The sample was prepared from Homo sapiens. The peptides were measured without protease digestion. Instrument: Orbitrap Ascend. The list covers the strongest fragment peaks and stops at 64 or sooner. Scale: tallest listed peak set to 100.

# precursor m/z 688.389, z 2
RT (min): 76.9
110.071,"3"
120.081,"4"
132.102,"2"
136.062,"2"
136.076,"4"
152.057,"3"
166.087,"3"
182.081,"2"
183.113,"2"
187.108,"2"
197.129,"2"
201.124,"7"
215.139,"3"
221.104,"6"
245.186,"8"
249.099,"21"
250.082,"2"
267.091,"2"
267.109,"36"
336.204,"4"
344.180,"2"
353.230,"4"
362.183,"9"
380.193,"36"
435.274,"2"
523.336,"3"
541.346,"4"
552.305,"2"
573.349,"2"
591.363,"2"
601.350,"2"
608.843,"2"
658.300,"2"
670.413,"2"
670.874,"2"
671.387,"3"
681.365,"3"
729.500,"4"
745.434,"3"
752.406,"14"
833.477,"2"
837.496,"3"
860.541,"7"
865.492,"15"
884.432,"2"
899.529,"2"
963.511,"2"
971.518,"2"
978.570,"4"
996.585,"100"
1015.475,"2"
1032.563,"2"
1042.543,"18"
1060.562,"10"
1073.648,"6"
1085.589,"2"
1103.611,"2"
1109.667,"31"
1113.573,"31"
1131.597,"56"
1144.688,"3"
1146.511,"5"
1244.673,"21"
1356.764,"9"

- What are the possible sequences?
  EHLPARLNEALL
ID confidence: 99%
Alternatives: n/a

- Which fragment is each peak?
    110.071 H immonium
  132.102 y1
  245.186 y2
  249.099 b2-18
  267.109 b2
  344.180 b6-17^2
  362.183 b3-18
  380.193 b3
  681.365 internal PARLNE
  899.529 y8
  978.570 y9-18
  996.585 y9
  1032.563 a9
  1042.543 b9-18
  1060.562 b9
  1109.667 y10
  1113.573 b10-18
  1131.597 b10
  1244.673 b11

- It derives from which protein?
  Patatin-like phospholipase domain-containing protein 2 (PNPLA2, Q96AD5), residues 298 to 309.

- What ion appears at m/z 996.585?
  Identity of m/z 996.585: y9 - the last 9 residues (PARLNEALL), charge 1+.

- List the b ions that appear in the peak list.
  b2, b3, b9, b10 and b11.